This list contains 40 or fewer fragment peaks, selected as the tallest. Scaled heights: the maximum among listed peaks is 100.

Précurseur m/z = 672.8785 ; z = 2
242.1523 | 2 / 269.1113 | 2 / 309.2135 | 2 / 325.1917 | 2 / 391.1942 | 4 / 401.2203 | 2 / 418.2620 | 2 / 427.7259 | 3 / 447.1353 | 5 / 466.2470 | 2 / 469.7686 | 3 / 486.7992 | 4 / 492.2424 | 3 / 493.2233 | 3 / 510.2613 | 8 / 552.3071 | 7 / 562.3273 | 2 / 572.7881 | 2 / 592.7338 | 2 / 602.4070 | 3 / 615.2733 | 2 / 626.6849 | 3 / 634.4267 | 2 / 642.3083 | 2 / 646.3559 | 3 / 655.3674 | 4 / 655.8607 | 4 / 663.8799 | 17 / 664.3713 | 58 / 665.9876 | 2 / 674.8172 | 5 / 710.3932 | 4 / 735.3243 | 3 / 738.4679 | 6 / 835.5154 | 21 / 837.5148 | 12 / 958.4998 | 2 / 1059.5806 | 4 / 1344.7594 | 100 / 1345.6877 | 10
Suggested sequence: QLMHPHTLIVR
Reliability: 99%
Molecular formula: C60H101N19O14S
Calculated mass: 1343.7496 Da
Precursor error: -5.3 ppm
Matched intensity: 71%
Source protein: Transcriptional regulator xylR (xylR, A0A0H3CCI6)
Location: 333-343
Species: Caulobacter vibrioides
Order not fixed by the main ion series: Q1-L2, H6-L8, I9-R11
Peak annotations:
* 242.15 = b2
* 418.26 = y7++
* 486.80 = y8++
* 492.24 = b4-H2O
* 493.22 = b4-NH3
* 510.26 = b4
* 552.31 = y9++
* 663.88 = precursor-H2O++
* 664.37 = precursor-NH3++
* 738.47 = y6
* 835.52 = y7
* 958.50 = b8
* 1344.76 = precursor

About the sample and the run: In terms of species, the sample is from Caulobacter vibrioides NA1000. Sample details: strain: NA1000; medium: PYE. Protein cleavage by trypsin. Mass spectrometer used: timsTOF Pro.